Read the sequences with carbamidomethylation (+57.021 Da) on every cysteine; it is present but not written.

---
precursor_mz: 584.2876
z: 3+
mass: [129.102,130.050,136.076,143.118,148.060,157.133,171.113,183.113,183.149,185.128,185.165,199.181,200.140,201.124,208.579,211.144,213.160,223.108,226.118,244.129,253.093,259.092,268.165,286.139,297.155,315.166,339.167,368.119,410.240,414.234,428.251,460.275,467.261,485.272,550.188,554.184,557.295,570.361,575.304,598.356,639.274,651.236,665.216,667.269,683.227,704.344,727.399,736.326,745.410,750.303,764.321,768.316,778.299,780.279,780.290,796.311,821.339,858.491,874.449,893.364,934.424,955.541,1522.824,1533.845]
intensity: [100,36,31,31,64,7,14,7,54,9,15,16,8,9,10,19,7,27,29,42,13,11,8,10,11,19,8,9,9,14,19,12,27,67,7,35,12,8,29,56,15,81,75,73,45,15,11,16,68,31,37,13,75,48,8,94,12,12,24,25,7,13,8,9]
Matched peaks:
148.06  y1 +E
460.28  y4 +KAL
575.30  y5 +D
745.41  y7 +GI
858.49  y8 +I
955.54  y9 +P
683.23  b6
796.31  b7 +I
893.36  b8 +P
130.05  y1-H2O
557.30  y5-H2O
727.40  y7-H2O
550.19  b5-H2O
665.22  b6-H2O
778.30  b7-H2O
768.32  a7
268.17  internal PIG
286.14  internal GID
315.17  internal DKA
368.12  internal DHD
414.23  internal GIDK
428.25  internal IDKA
Peptide: EGEDHDIPIGIDKALE, probability 0.90
Formula: C75H119N19O29
Precursor error: -0.6 ppm
Bonds covered: 7 of 15
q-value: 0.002
From protein: Peptidyl-prolyl cis-trans isomerase FKBP5 (FKBP5, Q13451)
Protein positions: 192-207
Neutral mass: 1749.841 Da
Peptide ends: one end was not made by the enzyme

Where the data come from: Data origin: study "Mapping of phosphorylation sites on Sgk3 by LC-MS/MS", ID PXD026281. Organism: Homo sapiens. Sample details: strain: HEK 293T cells (expression host); material: purified recombinant Sgk3 protein; extract: GluC digest. Cleaved with Glu-C. Run on Q Exactive. Multiply charged fragments may be listed at their singly charged m/z, since the data were charge-deconvoluted.